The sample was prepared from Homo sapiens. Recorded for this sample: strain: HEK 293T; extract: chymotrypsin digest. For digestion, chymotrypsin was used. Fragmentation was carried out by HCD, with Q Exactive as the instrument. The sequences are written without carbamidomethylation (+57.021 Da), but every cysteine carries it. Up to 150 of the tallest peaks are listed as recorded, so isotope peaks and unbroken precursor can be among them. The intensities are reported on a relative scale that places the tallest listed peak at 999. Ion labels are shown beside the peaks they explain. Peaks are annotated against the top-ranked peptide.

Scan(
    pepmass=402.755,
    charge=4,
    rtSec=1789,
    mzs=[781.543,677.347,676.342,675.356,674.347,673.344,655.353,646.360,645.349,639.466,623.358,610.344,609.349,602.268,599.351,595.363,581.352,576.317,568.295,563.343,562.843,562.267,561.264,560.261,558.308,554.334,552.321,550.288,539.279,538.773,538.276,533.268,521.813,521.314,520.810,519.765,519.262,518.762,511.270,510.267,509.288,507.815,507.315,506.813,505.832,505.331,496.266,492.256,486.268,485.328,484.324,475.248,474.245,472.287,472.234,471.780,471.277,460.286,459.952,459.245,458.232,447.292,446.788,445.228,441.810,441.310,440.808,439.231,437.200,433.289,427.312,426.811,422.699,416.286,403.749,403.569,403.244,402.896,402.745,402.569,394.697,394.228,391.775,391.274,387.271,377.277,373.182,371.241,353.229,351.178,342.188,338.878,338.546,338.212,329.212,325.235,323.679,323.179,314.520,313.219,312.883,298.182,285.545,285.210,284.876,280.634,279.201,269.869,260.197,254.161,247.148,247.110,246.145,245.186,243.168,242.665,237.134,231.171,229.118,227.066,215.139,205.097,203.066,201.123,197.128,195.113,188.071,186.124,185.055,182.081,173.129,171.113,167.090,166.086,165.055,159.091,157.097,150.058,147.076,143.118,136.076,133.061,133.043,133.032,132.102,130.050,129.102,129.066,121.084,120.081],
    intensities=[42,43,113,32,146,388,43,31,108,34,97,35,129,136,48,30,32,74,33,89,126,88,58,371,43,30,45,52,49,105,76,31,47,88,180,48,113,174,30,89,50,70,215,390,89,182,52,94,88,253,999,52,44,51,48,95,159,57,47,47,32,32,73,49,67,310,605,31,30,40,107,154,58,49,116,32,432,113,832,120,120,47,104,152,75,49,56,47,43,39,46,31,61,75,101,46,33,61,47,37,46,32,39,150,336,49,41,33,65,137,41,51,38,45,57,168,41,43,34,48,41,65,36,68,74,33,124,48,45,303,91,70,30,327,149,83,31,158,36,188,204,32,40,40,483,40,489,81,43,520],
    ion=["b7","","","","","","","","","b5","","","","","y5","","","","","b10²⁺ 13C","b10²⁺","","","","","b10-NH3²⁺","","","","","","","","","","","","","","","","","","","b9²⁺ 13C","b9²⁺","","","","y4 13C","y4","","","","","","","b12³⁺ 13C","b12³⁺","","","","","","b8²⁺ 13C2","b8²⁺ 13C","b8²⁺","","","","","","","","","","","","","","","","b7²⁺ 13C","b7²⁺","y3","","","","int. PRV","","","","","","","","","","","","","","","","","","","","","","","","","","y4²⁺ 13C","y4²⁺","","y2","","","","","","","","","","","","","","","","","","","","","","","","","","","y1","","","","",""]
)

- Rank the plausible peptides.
  LRKIKAAVEDPRVL, probability 99%

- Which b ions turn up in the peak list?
  b5, b7, b8, b9, b10 and b12.

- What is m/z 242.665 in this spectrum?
  The peak at m/z 242.665 is the ion y4²⁺, which here means the last 4 residues (PRVL), charge 2+.